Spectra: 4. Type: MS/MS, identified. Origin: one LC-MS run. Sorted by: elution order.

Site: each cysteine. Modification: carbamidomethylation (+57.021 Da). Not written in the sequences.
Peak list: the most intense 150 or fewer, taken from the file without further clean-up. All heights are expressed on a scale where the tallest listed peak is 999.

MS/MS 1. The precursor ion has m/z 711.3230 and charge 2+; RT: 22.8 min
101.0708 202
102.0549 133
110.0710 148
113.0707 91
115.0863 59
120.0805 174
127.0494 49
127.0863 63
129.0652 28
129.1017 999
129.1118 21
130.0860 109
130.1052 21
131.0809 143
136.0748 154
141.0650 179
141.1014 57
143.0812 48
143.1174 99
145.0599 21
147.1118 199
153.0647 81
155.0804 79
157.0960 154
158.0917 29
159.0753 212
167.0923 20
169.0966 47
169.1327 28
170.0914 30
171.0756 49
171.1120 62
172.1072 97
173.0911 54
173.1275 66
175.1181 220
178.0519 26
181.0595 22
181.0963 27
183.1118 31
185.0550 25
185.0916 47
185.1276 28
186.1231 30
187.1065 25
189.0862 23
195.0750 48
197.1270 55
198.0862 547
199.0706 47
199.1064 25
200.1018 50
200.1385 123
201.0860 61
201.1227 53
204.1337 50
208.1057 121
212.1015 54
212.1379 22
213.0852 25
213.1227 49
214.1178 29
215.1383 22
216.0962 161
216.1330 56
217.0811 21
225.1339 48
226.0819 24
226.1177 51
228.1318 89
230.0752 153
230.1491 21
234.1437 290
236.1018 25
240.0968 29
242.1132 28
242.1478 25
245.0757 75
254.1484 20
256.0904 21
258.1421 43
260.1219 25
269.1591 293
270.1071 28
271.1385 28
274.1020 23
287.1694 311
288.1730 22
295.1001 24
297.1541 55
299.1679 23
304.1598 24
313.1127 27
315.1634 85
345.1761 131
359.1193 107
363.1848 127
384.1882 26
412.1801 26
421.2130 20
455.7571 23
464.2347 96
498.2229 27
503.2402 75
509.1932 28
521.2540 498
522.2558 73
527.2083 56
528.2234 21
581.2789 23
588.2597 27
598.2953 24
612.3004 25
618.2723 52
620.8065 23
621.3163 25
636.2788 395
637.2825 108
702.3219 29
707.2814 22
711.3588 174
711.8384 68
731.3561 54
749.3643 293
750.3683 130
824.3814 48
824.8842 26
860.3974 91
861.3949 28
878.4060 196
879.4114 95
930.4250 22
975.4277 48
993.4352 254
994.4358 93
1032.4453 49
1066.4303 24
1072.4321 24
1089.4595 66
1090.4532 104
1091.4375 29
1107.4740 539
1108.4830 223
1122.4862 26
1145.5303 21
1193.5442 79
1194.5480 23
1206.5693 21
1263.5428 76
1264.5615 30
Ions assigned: 147.1118 y1; 234.1437 y2; 363.1848 y3; 464.2347 y4; 521.2540 y5; 636.2788 y6; 749.3643 y7; 878.4060 y8; 993.4352 y9; 1107.4740 y10; 159.0753 b2; 216.0962 b3; 315.1634 b4; 129.1017 y1-H2O; 130.0860 y1-NH3; 216.1330 y2-H2O; 345.1761 y3-H2O; 503.2402 y5-H2O; 618.2723 y6-H2O; 731.3561 y7-H2O; 860.3974 y8-H2O; 975.4277 y9-H2O; 1089.4595 y10-H2O; 1090.4532 y10-NH3; 141.0650 b2-H2O; 198.0862 b3-H2O; 297.1541 b4-H2O; 412.1801 b5-NH3; 527.2083 b6-NH3; 131.0809 a2; 287.1694 a4; 702.3219 p-H2O++; 157.0960 int(GV); 186.1231 int(VN-CO); 189.0862 int(ES-CO); 199.0706 int(ES-H2O); 214.1178 int(VN); 217.0811 int(ES); 230.0752 int(ND); 245.0757 int(DE); 256.0904 int(DGT-H2O); 258.1421 int(TGV); 271.1385 int(GVN); 274.1020 int(DGT); 359.1193 int(NDE); 102.0549 imm E; 130.1052 y1-H2O isotope; 288.1730 a4 isotope; 522.2558 y5 isotope; 637.2825 y6 isotope; 750.3683 y7 isotope; 861.3949 y8-H2O isotope; 879.4114 y8 isotope; 994.4358 y9 isotope; 1108.4830 y10 isotope
Best hit: GTGVNDELDGTESK
Certainty: near certain
Cleavages seen: 12 of 13
Protein match: Aminoacyl-transfer RNA synthetases class-II family profile domain-containing protein (PTTT1_LOCUS48171, A0A8J9T5N6)
Taxon: Phaeodactylum tricornutum
Precursor neutral mass: 1420.631 Da

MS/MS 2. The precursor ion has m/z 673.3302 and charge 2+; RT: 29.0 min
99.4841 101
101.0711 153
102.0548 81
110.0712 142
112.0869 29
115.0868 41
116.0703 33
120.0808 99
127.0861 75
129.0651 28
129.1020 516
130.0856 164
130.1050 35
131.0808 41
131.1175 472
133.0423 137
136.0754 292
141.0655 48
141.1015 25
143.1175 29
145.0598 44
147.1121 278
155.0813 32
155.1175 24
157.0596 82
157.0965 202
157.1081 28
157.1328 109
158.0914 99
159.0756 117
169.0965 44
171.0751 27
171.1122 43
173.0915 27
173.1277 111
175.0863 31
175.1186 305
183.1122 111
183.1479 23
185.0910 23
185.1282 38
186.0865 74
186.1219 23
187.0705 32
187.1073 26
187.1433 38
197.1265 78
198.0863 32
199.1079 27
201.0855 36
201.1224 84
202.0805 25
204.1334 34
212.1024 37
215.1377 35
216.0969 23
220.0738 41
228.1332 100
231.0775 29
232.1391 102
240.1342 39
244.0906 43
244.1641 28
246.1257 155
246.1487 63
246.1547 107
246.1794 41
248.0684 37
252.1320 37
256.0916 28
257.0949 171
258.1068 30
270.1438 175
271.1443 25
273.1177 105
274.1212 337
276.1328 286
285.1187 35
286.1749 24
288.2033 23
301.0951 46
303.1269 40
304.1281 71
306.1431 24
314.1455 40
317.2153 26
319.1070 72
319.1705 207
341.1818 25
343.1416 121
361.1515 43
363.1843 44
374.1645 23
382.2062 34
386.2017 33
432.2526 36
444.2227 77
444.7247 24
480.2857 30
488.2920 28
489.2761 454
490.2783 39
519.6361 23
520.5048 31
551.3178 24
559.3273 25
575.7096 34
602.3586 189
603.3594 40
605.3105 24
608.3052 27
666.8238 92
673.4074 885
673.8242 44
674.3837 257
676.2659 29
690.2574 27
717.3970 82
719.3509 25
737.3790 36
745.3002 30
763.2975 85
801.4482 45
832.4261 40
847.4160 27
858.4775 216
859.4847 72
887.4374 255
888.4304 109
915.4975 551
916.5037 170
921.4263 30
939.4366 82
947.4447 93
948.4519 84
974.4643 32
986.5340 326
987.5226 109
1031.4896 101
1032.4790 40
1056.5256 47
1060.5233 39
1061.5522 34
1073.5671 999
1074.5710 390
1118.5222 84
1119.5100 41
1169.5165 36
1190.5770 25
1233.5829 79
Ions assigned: 175.1186 y1; 246.1547 y2; 605.3105 y5; 719.3509 y6; 887.4374 y8; 444.2227 y8++; 974.4643 y9; 1031.4896 y10; 1118.5222 y11; 157.0965 b2; 228.1332 b3; 157.1081 y1-H2O; 158.0914 y1-NH3; 129.1020 a2; 102.0548 imm E; 112.0869 imm R-NH3; 130.1050 a2 isotope; 444.7247 y8++ isotope
Best hit: GVASGSPANVMEAR
Certainty: near certain
Cleavages seen: 9 of 13
Precursor neutral mass: 1344.646 Da

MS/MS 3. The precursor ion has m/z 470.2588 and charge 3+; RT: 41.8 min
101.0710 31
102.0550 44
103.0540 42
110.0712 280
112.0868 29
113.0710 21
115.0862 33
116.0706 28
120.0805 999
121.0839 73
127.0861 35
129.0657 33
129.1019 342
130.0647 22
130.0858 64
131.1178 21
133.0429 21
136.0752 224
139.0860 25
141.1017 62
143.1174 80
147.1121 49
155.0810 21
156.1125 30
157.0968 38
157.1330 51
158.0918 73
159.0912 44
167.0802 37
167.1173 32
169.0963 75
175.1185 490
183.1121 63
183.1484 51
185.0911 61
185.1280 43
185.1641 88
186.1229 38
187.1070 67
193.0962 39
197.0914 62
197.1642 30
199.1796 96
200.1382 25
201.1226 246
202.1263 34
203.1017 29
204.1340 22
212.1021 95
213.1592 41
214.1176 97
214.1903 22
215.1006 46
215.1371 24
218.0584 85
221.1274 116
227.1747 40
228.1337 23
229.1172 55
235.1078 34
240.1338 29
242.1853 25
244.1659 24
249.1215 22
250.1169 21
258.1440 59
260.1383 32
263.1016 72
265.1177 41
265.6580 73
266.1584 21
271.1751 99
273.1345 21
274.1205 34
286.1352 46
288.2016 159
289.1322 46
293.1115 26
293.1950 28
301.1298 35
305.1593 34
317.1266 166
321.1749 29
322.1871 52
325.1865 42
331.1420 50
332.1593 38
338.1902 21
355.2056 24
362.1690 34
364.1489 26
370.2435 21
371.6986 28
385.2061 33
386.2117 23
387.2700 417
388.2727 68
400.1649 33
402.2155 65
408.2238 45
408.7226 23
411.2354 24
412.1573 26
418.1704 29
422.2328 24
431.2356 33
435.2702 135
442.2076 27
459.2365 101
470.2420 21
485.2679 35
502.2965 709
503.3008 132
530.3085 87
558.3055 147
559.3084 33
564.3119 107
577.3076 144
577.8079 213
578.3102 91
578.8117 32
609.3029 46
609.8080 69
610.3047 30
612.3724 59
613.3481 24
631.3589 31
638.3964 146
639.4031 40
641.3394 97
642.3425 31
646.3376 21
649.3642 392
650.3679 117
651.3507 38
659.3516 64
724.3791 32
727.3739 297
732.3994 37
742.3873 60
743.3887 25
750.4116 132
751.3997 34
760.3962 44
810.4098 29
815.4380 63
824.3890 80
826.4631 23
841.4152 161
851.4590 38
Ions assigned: 175.1185 y1; 288.2016 y2; 387.2700 y3; 502.2965 y4; 649.3642 y5; 325.1865 y5++; 750.4116 y6; 851.4590 y7; 242.1853 b2; 402.2155 b3; 459.2365 b4; 558.3055 b5; 659.3516 b6; 760.3962 b7; 158.0918 y1-NH3; 271.1751 y2-NH3; 370.2435 y3-NH3; 485.2679 y4-NH3; 631.3589 y5-H2O; 732.3994 y6-H2O; 193.0962 b3-NH3++; 442.2076 b4-NH3; 641.3394 b6-H2O; 321.1749 b6-H2O++; 742.3873 b7-H2O; 371.6986 b7-H2O++; 214.1903 a2; 530.3085 a5; 129.1019 int(GV-CO); 157.0968 int(GV); 183.1121 int(VT-H2O); 185.0911 int(TT-H2O); 185.1641 int(VI-CO); 187.1070 int(DV-CO); 201.1226 int(VT); 203.1017 int(TT); 213.1592 int(VI); 215.1006 int(DV); 218.0584 int(CG); 221.1274 int(TF-CO); 235.1078 int(FD-CO); 240.1338 int(GVT-H2O); 249.1215 int(TF); 258.1440 int(GVT); 263.1016 int(FD); 274.1205 int(LC); 317.1266 int(CGV); 331.1420 int(LCG); 362.1690 int(FDV); 364.1489 int(TFD); 112.0868 imm R-NH3; 120.0805 imm F; 133.0429 imm C(cam); 121.0839 imm F isotope; 202.1263 int(VT) isotope; 388.2727 y3 isotope; 503.3008 y4 isotope; 559.3084 b5 isotope; 642.3425 b6-H2O isotope; 650.3679 y5 isotope; 743.3887 b7-H2O isotope
Best hit: KLCGVTTFDVIR
Certainty: near certain
Cleavages seen: 10 of 11
Protein match: malate dehydrogenase (MDH, B7GEG9)
Taxon: Phaeodactylum tricornutum
Precursor neutral mass: 1407.755 Da

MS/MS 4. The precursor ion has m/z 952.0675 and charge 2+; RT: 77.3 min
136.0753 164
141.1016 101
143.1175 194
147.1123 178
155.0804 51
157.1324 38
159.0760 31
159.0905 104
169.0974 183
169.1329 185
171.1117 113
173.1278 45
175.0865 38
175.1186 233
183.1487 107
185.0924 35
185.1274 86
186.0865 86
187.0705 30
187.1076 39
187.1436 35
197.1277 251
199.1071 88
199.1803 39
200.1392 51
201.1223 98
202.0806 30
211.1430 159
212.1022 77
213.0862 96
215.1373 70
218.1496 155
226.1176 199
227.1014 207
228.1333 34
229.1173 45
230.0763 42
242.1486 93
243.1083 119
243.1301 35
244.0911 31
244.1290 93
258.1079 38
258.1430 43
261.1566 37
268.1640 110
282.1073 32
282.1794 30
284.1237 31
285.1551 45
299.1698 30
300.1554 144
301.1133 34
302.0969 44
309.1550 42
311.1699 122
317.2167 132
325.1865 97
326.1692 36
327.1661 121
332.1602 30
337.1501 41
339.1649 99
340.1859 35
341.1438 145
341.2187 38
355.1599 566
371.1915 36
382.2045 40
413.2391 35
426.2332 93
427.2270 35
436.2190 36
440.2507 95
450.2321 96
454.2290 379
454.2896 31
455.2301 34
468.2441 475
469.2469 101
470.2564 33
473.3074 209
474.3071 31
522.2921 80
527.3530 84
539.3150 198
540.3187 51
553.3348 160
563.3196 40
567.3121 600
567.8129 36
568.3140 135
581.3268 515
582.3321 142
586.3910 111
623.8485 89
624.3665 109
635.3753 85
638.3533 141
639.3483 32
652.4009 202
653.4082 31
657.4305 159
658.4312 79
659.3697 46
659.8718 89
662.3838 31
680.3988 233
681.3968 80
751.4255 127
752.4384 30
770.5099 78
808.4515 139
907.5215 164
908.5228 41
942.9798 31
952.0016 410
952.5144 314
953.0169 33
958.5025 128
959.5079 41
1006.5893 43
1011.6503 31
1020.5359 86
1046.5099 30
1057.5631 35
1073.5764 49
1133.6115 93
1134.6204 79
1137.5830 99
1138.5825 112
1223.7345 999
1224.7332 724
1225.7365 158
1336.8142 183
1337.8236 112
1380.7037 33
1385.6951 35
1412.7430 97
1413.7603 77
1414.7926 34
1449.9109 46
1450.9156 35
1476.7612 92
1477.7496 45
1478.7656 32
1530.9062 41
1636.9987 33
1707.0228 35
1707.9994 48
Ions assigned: 147.1123 y1; 218.1496 y2; 317.2167 y3; 473.3074 y5; 586.3910 y6; 657.4305 y7; 770.5099 y8; 1011.6503 y10; 1223.7345 y12; 1336.8142 y13; 1449.9109 y14; 197.1277 b2; 268.1640 b3; 325.1865 b4; 454.2290 b5; 567.3121 b6; 680.3988 b7; 1020.5359 b10; 1133.6115 b11; 200.1392 y2-H2O; 201.1223 y2-NH3; 436.2190 b5-H2O; 662.3838 b7-H2O; 169.1329 a2; 426.2332 a5; 539.3150 a6; 652.4009 a7; 226.1176 int(PAG); 242.1486 int(ALG); 258.1079 int(AGE); 300.1554 int(GEL); 326.1692 int(LPD); 341.1438 int(PDQ); 341.2187 int(ALGV); 355.1599 int(PAGE); 371.1915 int(AGEL); 413.2391 int(GELL); 468.2441 int(PAGEL); 470.2564 int(DQLI); 581.3268 int(PAGELL); 638.3533 int(PDQLIA); 455.2301 b5 isotope; 469.2469 int(PAGEL) isotope; 474.3071 y5 isotope; 540.3187 a6 isotope; 568.3140 b6 isotope; 582.3321 int(PAGELL) isotope; 653.4082 a7 isotope; 658.4312 y7 isotope; 681.3968 b7 isotope; 1134.6204 b11 isotope; 1224.7332 y12 isotope; 1225.7365 y12 2nd isotope; 1337.8236 y13 isotope; 1450.9156 y14 isotope
Best hit: VPAGELLPDQLIALGVVAK
Certainty: near certain
Cleavages seen: 15 of 18
Protein match: Pyridine nucleotide-disulfide oxidoreductase domain-containing protein 1 (PTTT1_LOCUS9729, A0A8J9TG59)
Taxon: Phaeodactylum tricornutum
Precursor neutral mass: 1902.120 Da
Likely also present: ANGLAPEIPEDLYM[+15.9949]LIK, 2+, precursor 952.00. Ions: 186.0865 b2; 243.1083 b3; 427.2270 b5; 1137.5830 y9; 1476.7612 y12

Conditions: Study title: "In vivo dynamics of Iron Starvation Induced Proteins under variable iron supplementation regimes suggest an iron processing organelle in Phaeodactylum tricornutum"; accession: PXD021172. Sample: Phaeodactylum tricornutum. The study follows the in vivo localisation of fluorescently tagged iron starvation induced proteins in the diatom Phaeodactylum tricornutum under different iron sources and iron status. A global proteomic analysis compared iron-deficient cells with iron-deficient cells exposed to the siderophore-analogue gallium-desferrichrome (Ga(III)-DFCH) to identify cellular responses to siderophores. Conditions of this sample: material: cells. Protease: trypsin. The spectra were recorded on Q Exactive Plus.